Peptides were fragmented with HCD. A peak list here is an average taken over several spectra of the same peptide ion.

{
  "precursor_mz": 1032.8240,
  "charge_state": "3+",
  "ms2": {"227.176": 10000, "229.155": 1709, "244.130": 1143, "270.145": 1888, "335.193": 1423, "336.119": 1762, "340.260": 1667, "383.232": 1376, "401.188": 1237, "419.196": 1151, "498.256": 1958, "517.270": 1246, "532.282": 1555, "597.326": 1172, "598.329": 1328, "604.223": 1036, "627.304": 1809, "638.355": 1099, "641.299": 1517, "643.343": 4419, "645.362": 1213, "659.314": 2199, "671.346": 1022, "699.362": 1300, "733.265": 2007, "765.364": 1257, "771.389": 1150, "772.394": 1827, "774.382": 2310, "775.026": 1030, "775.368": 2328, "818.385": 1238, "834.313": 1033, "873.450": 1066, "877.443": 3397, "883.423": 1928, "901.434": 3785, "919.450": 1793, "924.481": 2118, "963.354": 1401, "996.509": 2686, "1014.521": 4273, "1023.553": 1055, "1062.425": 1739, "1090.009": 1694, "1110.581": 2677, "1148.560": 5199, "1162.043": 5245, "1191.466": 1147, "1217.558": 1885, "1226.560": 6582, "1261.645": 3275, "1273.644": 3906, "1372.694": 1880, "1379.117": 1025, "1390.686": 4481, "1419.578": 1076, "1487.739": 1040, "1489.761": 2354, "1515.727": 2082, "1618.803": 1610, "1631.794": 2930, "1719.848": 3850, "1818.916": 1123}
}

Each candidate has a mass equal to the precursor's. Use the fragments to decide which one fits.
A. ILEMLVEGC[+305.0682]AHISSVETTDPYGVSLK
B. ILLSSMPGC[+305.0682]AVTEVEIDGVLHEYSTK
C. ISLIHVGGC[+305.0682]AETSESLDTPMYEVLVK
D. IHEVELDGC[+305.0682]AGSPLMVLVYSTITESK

(B)
Matched b and y fragment ions: 1 for A, 17 for B, 1 for C and 0 for D.

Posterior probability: 99%
Annotation:
y(3): 335.193
y(4): 498.256
y(5): 627.304
y(7): 877.443
y(9)^2: 517.270
y(10): 1148.560
y(11): 1261.645
y(12): 1390.686
y(13): 1489.761
y(14): 1618.803
y(15): 1719.848
y(16): 1818.916
y(20)^2: 1226.560
y(23)^2: 1379.117
b(2): 227.176
b(3): 340.260
b(6): 645.362
y(20)-H2O^2: 1217.558
LSSM internal: 419.196
PGC[+305.0682]AV internal: 733.265
PGC[+305.0682]AVT internal: 834.313